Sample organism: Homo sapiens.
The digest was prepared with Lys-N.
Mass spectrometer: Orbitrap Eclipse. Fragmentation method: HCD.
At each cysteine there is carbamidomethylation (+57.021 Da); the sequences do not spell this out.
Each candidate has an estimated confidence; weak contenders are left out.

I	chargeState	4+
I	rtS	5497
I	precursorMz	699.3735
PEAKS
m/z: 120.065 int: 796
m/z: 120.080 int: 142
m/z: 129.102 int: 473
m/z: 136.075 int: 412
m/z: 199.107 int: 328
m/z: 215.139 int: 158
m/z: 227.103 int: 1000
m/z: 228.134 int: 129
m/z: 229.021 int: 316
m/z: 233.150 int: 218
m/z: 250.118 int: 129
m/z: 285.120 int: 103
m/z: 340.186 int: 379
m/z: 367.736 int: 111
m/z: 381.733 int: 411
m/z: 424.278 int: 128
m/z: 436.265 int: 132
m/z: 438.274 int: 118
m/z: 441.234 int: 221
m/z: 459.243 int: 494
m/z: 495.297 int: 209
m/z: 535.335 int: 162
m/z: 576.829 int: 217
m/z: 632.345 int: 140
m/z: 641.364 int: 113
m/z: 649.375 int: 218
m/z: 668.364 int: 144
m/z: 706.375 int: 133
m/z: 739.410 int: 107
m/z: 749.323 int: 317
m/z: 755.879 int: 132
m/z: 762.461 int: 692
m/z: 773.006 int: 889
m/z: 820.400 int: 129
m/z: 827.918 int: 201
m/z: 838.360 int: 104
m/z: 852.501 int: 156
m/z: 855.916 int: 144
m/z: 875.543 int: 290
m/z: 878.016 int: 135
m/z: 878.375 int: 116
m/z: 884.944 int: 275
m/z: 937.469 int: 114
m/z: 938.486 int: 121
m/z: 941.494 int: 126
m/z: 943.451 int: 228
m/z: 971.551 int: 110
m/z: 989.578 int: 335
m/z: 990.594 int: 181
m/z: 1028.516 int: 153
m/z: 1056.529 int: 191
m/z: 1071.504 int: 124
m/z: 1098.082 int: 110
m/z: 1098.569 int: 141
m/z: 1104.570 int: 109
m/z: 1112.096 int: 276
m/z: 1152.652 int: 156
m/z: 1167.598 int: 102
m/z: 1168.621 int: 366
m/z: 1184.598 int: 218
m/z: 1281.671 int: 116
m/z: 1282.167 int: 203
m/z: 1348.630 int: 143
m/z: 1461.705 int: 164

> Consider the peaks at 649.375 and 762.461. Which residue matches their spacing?
The match is leucine or isoleucine (L/I): gap 113.086, residue mass 113.084.

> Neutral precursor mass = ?
2793.465 Da [(m/z − 1.00728) × 4].

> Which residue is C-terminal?
T = threonine.

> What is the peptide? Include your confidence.
1. KHAVVNLINYQDDAELATRAIPELT [secure, 99%]

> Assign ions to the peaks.
120.07: y1, 233.15: y2, 459.24: y4, 971.55: y9, 436.27: b4, 535.34: b5, 649.38: b6, 762.46: b7, 381.73: b7++, 875.54: b8, 438.27: b8++, 989.58: b9, 495.30: b9++, 1152.65: b10, 576.83: b10++, 755.88: b13++, 855.92: b15++, 1168.62: b21++, 1281.67: b23++, 215.14: y2-H2O, 441.23: y4-H2O, 632.35: b6-NH3, 199.11: int(PE-CO), 227.10: int(PE), 228.13: int(NL), 340.19: int(IPE), 136.08: imm(Y), 1282.17: b23++ M+1

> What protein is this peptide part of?
Catenin beta-1 (CTNNB1, P35222), residues 133 to 157.

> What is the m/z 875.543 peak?
The peak at m/z 875.543 is b8: the first 8 residues (KHAVVNLI), charge 1+.